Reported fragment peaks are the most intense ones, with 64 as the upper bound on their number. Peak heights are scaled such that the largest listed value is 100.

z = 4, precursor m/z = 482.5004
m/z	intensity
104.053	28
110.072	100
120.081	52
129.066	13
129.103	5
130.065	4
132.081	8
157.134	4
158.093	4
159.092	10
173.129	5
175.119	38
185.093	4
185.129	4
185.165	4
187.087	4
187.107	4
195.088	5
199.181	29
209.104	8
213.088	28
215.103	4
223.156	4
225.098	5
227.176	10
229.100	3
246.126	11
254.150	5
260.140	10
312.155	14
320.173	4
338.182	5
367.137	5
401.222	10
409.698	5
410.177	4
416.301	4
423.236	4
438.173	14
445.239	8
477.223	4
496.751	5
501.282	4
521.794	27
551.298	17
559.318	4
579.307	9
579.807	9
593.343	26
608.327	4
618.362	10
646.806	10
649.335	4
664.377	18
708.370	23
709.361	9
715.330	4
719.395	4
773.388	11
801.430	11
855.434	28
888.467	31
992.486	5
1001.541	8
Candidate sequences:
1. ILASIHGGDAHFDFSAIR	probable, 90%
Molecular formula: C87H131N25O25; Share of listed intensity explained: 48%; Bonds covered: 8 of 17; Precursor neutral mass: 1925.972 Da; Order not fixed by the main ion series: A3-I5, G7-A10, F14-I17
Assigned peaks: immonium H at 110.072; immonium F at 120.081; internal LA-28 at 157.134; y1-17 at 158.093; y1 at 175.119; internal LA at 185.129; internal HG at 195.088; a2 at 199.181; internal AH at 209.104; b2 at 227.176; internal SIH-18 at 320.173; internal SIH at 338.182; internal HGGD at 367.137; y13^3 at 477.223; y8^2 at 496.751; y5 at 593.343; y12^2 at 646.806; y6 at 708.370; y13^2 at 715.330; y7 at 855.434; y8 at 992.486

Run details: The origin of the sample is Neurospora crassa. The proteins were cleaved with trypsin. Mass spectrometer: Q Exactive.